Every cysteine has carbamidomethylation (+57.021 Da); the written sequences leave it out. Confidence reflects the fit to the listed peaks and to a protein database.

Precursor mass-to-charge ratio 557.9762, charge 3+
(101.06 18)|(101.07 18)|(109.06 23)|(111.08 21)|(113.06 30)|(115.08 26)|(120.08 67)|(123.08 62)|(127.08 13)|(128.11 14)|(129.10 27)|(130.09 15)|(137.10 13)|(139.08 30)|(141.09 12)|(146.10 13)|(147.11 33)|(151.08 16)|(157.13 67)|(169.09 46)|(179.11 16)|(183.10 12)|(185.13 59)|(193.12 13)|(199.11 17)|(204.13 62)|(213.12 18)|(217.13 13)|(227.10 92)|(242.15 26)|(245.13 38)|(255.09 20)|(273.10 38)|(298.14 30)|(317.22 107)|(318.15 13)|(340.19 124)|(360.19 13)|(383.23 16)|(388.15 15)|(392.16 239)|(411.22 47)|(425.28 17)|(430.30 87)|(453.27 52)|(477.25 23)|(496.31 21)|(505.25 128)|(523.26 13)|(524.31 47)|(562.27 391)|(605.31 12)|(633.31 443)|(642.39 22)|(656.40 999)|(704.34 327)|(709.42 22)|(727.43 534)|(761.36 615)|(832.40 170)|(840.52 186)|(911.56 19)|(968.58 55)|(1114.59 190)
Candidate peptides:
* [Acetyl]-FAMLGAAGAIAPEILGK (fairly confident)
Formula: C77H126N18O21S; Monoisotopic mass: 1670.9066 Da; Intensity explained: 85%; Bond coverage: 13 of 16; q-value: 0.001; Precursor neutral mass: 1670.907 Da
Annotation: 147.11 y1, 204.13 y2, 317.22 y3, 430.30 y4, 656.40 y6, 727.43 y7, 840.52 y8, 911.56 y9, 968.58 y10, 392.16 b3, 505.25 b4, 562.27 b5, 633.31 b6, 704.34 b7, 761.36 b8, 832.40 b9, 129.10 y1-H2O, 130.09 y1-NH3, 709.42 y7-H2O, 477.25 a4, 605.31 a6, 157.13 internal AI-CO, 185.13 internal AI, 199.11 internal PE-CO, 227.10 internal PE, 242.15 internal LGA, 298.14 internal APE, 340.19 internal PEI, 411.22 internal IAPE, 453.27 internal PEIL, 120.08 F immonium

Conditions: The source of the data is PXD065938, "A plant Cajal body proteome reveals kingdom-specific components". Sample from Nicotiana benthamiana. The sample: material: leaf nuclear fractions and isolated Cajal bodies; extract: fluorescence-activated sorted nuclei and particles, crosslink reversed; method: label-free, Orbitrap Exploris 480, top20 HCD; pooled peak list. The digesting enzyme was trypsin. The software merged each recognised isotope cluster into one peak at charge 1.